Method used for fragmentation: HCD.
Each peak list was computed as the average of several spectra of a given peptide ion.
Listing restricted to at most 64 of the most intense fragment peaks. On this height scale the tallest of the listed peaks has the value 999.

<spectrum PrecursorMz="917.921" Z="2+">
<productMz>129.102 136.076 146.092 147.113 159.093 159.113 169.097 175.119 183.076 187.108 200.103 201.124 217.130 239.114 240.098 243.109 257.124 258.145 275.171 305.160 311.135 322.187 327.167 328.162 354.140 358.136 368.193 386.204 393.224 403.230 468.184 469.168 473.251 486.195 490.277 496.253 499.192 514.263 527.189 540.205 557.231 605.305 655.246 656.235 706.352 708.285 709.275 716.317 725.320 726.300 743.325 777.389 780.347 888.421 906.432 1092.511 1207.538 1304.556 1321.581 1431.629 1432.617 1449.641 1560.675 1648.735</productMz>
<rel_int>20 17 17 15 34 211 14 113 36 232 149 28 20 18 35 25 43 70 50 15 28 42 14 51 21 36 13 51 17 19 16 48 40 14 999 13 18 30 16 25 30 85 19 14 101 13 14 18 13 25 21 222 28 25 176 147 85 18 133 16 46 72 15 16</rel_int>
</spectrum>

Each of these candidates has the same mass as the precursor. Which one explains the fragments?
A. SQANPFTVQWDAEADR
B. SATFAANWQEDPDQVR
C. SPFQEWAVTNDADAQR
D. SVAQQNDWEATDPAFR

The peptide is SVAQQNDWEATDPAFR (D). Looking at matched b and y ions, we get 1 for A, 1 for B, 1 for C and 19 for D.

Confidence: confident
Matched peaks:
175.119 → y1
322.187 → y2
393.224 → y3
490.277 → y4
605.305 → y5
706.352 → y6
777.389 → y7
906.432 → y8
1092.511 → y9
1207.538 → y10
1321.581 → y11
1449.641 → y12
725.320 → y12^2
1648.735 → y14
187.108 → b2
258.145 → b3
386.204 → b4
514.263 → b5
743.325 → b7
305.160 → y2-NH3
473.251 → y4-NH3
888.421 → y8-H2O
1304.556 → y11-NH3
1431.629 → y12-H2O
1432.617 → y12-NH3
716.317 → y12-H2O^2
1560.675 → y13-NH3
780.347 → y13-H2O^2
169.097 → b2-H2O
368.193 → b4-H2O
496.253 → b5-H2O
726.300 → b7-NH3
159.113 → a2
200.103 → int. AQ
243.109 → int. QN
257.124 → int. QQ
328.162 → int. AQQ
358.136 → int. QND
486.195 → int. QQND
159.093 → imm. W